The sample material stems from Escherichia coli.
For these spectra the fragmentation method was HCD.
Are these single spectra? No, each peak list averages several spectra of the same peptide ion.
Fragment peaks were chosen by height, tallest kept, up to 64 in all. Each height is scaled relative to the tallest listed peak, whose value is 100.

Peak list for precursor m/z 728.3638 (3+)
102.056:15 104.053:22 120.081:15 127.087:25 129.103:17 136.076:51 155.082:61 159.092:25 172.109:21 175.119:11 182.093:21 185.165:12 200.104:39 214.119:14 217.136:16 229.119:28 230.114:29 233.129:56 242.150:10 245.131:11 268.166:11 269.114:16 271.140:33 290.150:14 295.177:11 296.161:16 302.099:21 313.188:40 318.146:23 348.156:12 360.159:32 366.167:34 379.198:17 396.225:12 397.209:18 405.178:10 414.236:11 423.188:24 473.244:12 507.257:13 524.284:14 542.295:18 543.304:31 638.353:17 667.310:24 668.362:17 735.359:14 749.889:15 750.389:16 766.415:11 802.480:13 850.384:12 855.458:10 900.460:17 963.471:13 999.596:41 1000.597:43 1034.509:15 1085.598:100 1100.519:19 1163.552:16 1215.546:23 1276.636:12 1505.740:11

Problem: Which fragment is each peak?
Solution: y2 +YS at 269.114; y3 +P at 366.167; y4 +G at 423.188; y6 +PF at 667.310; y9 +NRY at 1100.519; y10 +D at 1215.546; b2 +QA at 200.104; b3 +I at 313.188; b4 +T at 414.236; b5 +Q at 542.295; b8 +LEA at 855.458; y3-H2O at 348.156; y4-H2O at 405.178; b2-H2O at 182.093; b3-H2O at 295.177; b3-NH3 at 296.161; b4-H2O at 396.225; b4-NH3 at 397.209; b5-H2O at 524.284; b6-NH3 at 638.353; b7-H2O at 766.415; b12-H2O++ at 668.362; b13-H2O++ at 749.889; b16-H2O++ at 900.460; a2 at 172.109; internal GPY at 318.146; imm(E) at 102.056; imm(F) at 120.081; imm(Y) at 136.076; b13-H2O++ 13C at 750.389

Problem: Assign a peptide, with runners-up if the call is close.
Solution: QAITQLEALDNRYPFGPYS [confident, 99%]

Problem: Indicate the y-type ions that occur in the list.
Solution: y2, y3, y4, y6, y9 and y10.

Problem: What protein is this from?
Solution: Outer membrane protein assembly factor BamD (bamD, P0AC02), residues 50 to 68.

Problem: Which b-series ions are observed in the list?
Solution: b2, b3, b4, b5 and b8.